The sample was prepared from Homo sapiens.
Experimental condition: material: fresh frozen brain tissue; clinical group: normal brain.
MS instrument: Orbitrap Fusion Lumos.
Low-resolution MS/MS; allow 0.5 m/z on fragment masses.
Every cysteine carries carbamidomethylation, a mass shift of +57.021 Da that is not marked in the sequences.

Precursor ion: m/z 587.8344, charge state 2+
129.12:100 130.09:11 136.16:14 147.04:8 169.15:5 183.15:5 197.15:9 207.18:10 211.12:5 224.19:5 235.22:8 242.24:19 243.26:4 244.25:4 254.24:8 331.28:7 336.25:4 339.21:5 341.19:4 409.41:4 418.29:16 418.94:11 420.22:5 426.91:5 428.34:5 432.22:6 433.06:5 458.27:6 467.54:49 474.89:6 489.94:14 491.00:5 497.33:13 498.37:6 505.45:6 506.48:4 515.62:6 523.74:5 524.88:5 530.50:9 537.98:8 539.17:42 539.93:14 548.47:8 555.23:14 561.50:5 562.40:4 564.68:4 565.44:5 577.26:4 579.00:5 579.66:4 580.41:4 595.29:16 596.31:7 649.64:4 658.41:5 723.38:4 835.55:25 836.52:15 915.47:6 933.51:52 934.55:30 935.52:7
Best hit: KIPLKPS(ph)PSK, 65%; else KIPLKPSPS(ph)K, 30%
Neutral mass: 1173.654 Da
What each peak is for the leading candidate:
331.28 y3
595.29 y5
723.38 y6
418.94 y7²⁺
933.51 y8
467.54 y8²⁺
242.24 b2
339.21 b3
580.41 b5
129.12 y1-H2O
497.33 y5-H3PO4
577.26 y5-H2O
835.55 y8-H3PO4
915.47 y8-H2O
418.29 y8-H3PO4²⁺
224.19 b2-H2O
539.17 precursor-H3PO4²⁺
596.31 y5 isotope
934.55 y8 isotope